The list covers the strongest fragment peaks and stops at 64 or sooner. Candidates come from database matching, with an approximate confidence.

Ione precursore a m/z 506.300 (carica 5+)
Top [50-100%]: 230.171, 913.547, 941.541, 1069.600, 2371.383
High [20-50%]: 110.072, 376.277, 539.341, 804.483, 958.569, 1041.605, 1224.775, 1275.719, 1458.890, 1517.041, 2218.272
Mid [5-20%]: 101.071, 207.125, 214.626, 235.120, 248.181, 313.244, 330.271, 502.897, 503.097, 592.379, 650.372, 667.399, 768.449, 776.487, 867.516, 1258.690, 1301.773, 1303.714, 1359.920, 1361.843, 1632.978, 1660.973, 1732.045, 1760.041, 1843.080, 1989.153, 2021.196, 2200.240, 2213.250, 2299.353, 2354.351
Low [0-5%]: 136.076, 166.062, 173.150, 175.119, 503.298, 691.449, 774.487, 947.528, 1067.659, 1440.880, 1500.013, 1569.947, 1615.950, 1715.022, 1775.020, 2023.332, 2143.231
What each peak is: 376.28 [y1 +K[+229.1629]]; 539.34 [y2 +Y]; 667.40 [y3 +Q]; 768.45 [y4 +T]; 867.52 [y5 +V]; 1224.78 [y6 +K[+229.1629]]; 1361.84 [y7 +H]; 1458.89 [y8 +P]; 804.48 [b3 +[+229.1629]-C[+57.0215]GK[+229.1629]]; 941.54 [b4 +H]; 1069.60 [b5 +Q]; 1303.71 [b7 +PH]; 1660.97 [b8 +K[+229.1629]]; 1760.04 [b9 +V]; 1989.15 [b11 +TQ]; 650.37 [y3-NH3]; 1440.88 [y8-H2O]; 1843.08 [b10-H2O]; 776.49 [a3]; 913.55 [a4]; 1041.61 [a5]; 1275.72 [a7]; 1632.98 [a8]; 1732.05 [a9]; 502.90 [prec-NH3^5]; 207.13 [int. PH-CO]; 235.12 [int. PH]; 592.38 [int. PHK[+229.1629]]; 691.45 [int. PHK[+229.1629]V]; 101.07 [immonium Q]; 110.07 [immonium H]; 136.08 [immonium Y]; 230.17 [tag ion]; 503.10 [prec-NH3^5 iso1]; 503.30 [prec-NH3^5 iso2]
Shortlist:
  [+229.1629]-C[+57.0215]GK[+229.1629]HQPHK[+229.1629]VTQYK[+229.1629] | 99%
Mods: a TMT 6/10/11-plex tag on the N-terminus, carbamidomethylation on C1, a TMT 6/10/11-plex tag on K3, a TMT 6/10/11-plex tag on K8 and a TMT 6/10/11-plex tag on K13; Elemental formula: C102[13C]16H191N27[15N]4O27S; Calculated mass: 2526.4665 Da; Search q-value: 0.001; Neutral mass: 2526.464 Da; Stretches of unproven order: C1-K3

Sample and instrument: This sample is of Homo sapiens origin. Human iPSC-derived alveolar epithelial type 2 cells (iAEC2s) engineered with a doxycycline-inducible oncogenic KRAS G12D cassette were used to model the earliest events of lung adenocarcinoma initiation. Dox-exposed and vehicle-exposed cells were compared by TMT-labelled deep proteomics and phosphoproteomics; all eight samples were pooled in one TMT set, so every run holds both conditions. Experimental condition: strain: iPSC line with NKX2-1 GFP and SFTPC tdTomato reporters; material: iPSC-derived alveolar epithelial type 2 cells; genotype: doxycycline-inducible KRAS G12D in AAVS1; extract: whole proteome; tmt mix: doxycycline vs vehicle. Proteins were subjected to digestion with trypsin. Measured on Q Exactive HF-X. These are deconvoluted peaks, so an ion of higher charge, the precursor included, can appear at its 1+ m/z.